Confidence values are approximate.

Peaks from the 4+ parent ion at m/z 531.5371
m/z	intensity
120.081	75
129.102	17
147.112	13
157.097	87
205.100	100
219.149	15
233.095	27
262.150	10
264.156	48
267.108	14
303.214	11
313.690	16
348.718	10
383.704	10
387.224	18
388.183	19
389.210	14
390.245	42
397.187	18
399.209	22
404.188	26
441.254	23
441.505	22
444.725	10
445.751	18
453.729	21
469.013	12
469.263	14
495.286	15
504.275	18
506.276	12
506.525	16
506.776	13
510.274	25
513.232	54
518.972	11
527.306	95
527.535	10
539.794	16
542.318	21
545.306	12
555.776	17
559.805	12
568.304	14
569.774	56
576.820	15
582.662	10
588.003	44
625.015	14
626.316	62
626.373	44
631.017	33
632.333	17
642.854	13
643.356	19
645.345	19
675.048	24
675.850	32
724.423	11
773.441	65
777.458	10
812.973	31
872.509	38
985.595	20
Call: TMEHAGRNQILVFVHSRK
Certainty: 99%
Close rivals: none close
PTMs: none
Elemental formula: C92H151N31O25S
Calculated monoisotopic mass: 2122.1218 Da
Intensity explained: 67%
Bond coverage: 14 of 17
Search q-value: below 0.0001
Neutral mass: 2122.119 Da
Stretches of unproven order: G6-Q9
Peak assignments:
m/z 205.10: a2
m/z 527.31: y4
m/z 120.08: immonium F
m/z 773.44: y6
m/z 626.32: b11++
m/z 569.77: b10++
m/z 513.23: b9++
m/z 264.16: y4++
m/z 626.37: y5
m/z 588.00: y15+++
m/z 390.25: y3
m/z 872.51: y7
m/z 631.02: y16+++
m/z 675.85: b12++
m/z 812.97: y14++
m/z 233.10: b2
m/z 510.27: y4-NH3
m/z 441.25: y15++++
m/z 399.21: internal RNQ
m/z 441.51: y15++++ isotope
m/z 542.32: y14+++
m/z 985.60: y8
m/z 387.22: y6++
m/z 129.10: y1-H2O
m/z 506.53: y17++++ isotope
m/z 313.69: y5++
m/z 267.11: internal EH
m/z 147.11: y1
m/z 506.78: y17++++ 2nd isotope
m/z 506.28: y17++++
m/z 303.21: y2
m/z 777.46: y13++

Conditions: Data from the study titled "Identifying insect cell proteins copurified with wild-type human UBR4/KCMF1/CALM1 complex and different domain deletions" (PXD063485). The biological source of the sample is Trichoplusia ni. Sample details: strain: High Five cells; material: purified recombinant human UBR4/KCMF1/CALM1 complex with copurified insect proteins; extract: HisTrap affinity and size-exclusion purification. The digesting enzyme was trypsin. Instrument used: Orbitrap Exploris 480. Fragmentation used: HCD.